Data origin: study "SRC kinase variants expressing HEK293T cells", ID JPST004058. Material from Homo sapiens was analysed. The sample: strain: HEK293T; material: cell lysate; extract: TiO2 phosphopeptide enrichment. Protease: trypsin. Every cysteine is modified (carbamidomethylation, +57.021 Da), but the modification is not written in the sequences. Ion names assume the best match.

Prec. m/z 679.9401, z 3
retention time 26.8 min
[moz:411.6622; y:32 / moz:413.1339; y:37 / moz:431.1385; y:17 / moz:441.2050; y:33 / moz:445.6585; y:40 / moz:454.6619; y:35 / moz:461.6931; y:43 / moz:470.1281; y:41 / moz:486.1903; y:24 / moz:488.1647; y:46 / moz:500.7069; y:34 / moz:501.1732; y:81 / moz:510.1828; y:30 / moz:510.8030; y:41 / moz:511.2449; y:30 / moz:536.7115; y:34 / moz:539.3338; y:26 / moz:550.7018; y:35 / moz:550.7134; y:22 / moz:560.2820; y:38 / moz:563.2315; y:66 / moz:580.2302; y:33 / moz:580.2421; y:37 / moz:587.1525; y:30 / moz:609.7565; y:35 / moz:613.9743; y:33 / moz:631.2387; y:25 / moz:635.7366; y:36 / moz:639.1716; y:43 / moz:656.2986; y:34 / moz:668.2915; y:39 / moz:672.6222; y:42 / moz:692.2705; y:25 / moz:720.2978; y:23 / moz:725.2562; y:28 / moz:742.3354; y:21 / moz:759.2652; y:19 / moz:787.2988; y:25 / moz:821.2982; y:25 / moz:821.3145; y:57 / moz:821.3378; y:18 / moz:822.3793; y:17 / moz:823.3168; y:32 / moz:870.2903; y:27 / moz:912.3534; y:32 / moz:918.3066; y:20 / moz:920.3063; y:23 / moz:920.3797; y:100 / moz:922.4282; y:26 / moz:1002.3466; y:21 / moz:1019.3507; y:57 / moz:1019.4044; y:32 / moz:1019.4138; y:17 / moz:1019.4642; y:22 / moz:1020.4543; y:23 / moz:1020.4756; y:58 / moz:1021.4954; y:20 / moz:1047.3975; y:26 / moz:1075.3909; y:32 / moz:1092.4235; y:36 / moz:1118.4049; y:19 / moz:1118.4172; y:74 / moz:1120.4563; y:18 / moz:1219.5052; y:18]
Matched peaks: y5+ 563.2315, y6+ 692.2705, y7+ 821.3145, y8+ 920.3797, y9+ 1019.4642, b6+ 918.3066, b7+ 1019.3507, b7++ 510.1828, b8+ 1118.4172, b7-H2O++ 501.1732, b8-H2O++ 550.7134, precursor++ 1019.4044, internal EADD 431.1385
Proposed sequence: Y(ph)REEEMTVVEEADDDK
Estimated probability: 0.90
Close rivals: n/a
Mods: phosphorylation on Y1; Theoretical neutral mass: 2036.7922 Da